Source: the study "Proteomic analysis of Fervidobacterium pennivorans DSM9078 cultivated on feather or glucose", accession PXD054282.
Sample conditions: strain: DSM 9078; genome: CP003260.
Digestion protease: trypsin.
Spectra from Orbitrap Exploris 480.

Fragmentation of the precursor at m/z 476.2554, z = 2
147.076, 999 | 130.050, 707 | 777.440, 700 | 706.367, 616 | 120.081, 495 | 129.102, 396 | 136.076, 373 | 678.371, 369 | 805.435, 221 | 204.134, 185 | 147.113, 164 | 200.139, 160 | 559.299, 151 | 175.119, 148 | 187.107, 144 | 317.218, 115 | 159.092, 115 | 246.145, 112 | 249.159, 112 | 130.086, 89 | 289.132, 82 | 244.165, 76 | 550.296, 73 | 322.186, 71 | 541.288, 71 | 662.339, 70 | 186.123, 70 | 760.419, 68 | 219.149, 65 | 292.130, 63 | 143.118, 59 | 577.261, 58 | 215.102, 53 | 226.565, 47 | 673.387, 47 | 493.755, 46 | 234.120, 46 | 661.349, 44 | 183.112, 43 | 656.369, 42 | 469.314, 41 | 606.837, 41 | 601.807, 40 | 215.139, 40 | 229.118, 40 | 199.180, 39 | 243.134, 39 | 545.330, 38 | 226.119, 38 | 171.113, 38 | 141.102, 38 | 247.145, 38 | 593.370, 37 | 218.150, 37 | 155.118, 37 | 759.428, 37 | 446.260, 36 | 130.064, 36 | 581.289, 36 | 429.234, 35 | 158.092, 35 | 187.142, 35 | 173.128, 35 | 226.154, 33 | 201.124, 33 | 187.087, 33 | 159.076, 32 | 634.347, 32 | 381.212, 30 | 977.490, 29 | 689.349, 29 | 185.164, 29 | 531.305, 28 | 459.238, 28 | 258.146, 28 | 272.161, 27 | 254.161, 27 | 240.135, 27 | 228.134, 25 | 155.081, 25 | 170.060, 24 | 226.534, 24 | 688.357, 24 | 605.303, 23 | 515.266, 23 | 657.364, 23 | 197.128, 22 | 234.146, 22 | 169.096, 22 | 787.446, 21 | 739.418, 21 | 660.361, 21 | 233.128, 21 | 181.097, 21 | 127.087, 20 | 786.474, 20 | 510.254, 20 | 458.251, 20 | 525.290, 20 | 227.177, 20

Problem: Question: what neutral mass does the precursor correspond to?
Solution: By the relation M = (m/z − 1.00728) × 2, M is 950.496 Da.

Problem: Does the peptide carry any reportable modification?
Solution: The answer is no.

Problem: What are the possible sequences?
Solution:
* RPFGTFVQ	very high, 98%

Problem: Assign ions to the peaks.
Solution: y1 147.076; y2 246.145; b2 254.161; b4 458.251; b5 559.299; b6 706.367; b7 805.435; y1-17 130.050; y2-18 228.134; y2-17 229.118; b5-18 541.288; b6-18 688.357; a5 531.305; a6 678.371; a7 777.440; immonium F 120.081